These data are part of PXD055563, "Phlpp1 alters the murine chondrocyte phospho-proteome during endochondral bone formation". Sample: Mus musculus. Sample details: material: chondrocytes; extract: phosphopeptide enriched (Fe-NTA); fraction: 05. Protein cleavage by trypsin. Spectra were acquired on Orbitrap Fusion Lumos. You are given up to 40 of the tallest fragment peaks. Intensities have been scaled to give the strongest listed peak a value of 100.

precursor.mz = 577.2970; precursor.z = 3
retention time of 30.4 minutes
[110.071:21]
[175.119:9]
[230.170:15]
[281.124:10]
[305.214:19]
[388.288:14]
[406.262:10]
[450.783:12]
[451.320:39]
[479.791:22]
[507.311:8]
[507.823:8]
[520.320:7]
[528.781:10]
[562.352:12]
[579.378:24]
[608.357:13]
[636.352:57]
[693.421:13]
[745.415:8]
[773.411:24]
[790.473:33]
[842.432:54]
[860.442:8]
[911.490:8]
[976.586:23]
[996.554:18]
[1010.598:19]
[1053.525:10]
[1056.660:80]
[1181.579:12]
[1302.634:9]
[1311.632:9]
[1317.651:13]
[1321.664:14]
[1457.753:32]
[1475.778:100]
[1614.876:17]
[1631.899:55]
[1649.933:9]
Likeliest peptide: [+304.2071]-TTEHS[+79.9663]PNQK[+304.2071]
Estimated confidence: 0.99
Elemental formula: C58[13C]14H119N16[15N]4O26P
Calculated mass: 1728.8693 Da
Precursor error: -0.1 ppm
Intensity explained: 43%
Cleavages seen: 8 of 8
Source protein: BMP-2-inducible protein kinase (Bmp2k, Q91Z96)
Position in protein: 681-689
Taxon: Mus musculus
Order not shown by the fragments: none
Labelled peaks:
[110.071:21] "imm H"
[175.119:9] "?"
[230.170:15] "?"
[281.124:10] "?"
[305.214:19] "tag ion"
[388.288:14] "?"
[406.262:10] "b1"
[450.783:12] "?"
[451.320:39] "y1"
[479.791:22] "?"
[507.311:8] "b2"
[507.823:8] "?"
[520.320:7] "?"
[528.781:10] "?"
[562.352:12] "y2-NH3"
[579.378:24] "y2"
[608.357:13] "a3"
[636.352:57] "b3"
[693.421:13] "y3"
[745.415:8] "a4"
[773.411:24] "b4"
[790.473:33] "y4"
[842.432:54] "b5-H3PO4"
[860.442:8] "?"
[911.490:8] "?"
[976.586:23] "?"
[996.554:18] "y6-H3PO4"
[1010.598:19] "?"
[1053.525:10] "b7-H3PO4"
[1056.660:80] "?"
[1181.579:12] "b8-H3PO4"
[1302.634:9] "?"
[1311.632:9] "?"
[1317.651:13] "?"
[1321.664:14] "?"
[1457.753:32] "?"
[1475.778:100] "?"
[1614.876:17] "?"
[1631.899:55] "?"
[1649.933:9] "?"